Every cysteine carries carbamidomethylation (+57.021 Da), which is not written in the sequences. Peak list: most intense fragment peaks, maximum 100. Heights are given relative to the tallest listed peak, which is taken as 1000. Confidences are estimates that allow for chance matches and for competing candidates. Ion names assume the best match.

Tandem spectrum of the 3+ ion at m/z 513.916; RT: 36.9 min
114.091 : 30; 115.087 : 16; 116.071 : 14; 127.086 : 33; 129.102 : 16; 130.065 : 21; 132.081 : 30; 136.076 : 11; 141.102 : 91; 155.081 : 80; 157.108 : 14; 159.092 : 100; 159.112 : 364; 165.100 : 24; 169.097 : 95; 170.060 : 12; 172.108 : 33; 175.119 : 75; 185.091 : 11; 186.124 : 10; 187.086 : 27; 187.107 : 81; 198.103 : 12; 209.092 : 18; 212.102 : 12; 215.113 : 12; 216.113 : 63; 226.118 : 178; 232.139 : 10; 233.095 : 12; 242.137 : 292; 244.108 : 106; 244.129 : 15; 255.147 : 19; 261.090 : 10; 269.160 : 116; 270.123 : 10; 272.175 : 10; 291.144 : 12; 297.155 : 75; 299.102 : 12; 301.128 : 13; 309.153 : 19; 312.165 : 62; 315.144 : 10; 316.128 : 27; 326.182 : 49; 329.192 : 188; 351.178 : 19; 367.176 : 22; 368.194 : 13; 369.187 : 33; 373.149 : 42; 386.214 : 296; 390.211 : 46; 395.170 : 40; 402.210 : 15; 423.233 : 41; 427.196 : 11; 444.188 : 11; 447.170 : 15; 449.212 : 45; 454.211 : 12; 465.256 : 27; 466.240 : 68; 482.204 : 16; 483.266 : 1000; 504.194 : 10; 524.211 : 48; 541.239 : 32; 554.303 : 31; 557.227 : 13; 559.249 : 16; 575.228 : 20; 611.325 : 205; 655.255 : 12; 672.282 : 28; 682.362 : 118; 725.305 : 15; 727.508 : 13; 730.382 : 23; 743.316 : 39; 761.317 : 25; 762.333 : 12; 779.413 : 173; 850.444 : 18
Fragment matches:
mz,ion
127.086,internal PG-CO
155.081,internal PG
157.108,y1-H2O
159.092,W immonium
159.112,a2
165.100,y3^2+
169.097,b2-H2O
175.119,y1
187.107,b2
212.102,internal GPG
215.113,y2-NH3
216.113,internal GW-CO
226.118,b3-H2O
232.139,y2
233.095,internal EM-CO
242.137,y5^2+
244.108,internal GW
244.129,b3
261.090,internal EM
297.155,internal APAG
309.153,internal PGPG
312.165,y3-NH3
316.128,internal WE
329.192,y3
369.187,y4-NH3
373.149,internal GWE
386.214,y4
390.211,y9^2+
447.170,internal WEM
466.240,y5-NH3
483.266,y5
504.194,internal GWEM
541.239,b5-H2O
554.303,y6
559.249,b5
611.325,y7
672.282,b6-H2O
682.362,y8
743.316,b7-H2O
779.413,y9
850.444,y10
Shortlist:
1) SVGWEMAPAGAPGPGR (0.99)
Mods: none | Formula: C67H102N20O20S | Species: Homo sapiens | Order not fixed by the main ion series: S1-V2, W4-E5

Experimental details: Derived from Homo sapiens. How were the ions fragmented? By HCD.